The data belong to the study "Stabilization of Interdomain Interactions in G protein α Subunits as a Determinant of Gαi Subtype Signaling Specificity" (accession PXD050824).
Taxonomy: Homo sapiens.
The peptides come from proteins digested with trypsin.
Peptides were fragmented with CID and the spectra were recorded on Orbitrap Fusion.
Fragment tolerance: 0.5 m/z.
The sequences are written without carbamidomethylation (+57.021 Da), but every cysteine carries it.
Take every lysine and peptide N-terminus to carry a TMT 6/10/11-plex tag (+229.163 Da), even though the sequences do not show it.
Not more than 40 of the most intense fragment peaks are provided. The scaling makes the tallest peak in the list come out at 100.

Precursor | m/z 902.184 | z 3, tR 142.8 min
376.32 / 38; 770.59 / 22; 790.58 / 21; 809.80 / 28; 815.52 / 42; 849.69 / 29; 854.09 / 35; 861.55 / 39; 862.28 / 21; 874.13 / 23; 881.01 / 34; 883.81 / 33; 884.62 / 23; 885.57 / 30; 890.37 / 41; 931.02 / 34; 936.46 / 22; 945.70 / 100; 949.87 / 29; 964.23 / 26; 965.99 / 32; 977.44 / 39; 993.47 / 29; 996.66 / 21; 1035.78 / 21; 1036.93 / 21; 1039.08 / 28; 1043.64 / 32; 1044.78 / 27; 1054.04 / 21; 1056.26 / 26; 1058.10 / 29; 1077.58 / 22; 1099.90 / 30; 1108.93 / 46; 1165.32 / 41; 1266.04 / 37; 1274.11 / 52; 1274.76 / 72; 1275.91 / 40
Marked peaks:
mz,ion
376.32,y1 +K
815.52,y5
931.02,y6 +D
790.58,y9++ +YEK
993.47,y12++ +YLE
883.81,b5
996.66,b6 +L
945.70,b11++
1108.93,b14++ +VLN
1165.32,b15++ +I
1099.90,b14-H2O++
884.62,b5 M+1
Putative peptide: TFLEYLEYEKDVLNIK 99%
Modified residues: only the fixed ones | Elemental formula: C119[13C]12H205N22[15N]3O35 | Theoretical neutral mass: 2703.5344 Da | Intensity explained: 34% | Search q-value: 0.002 | Protein's organism: Homo sapiens | Neutral mass: 2703.530 Da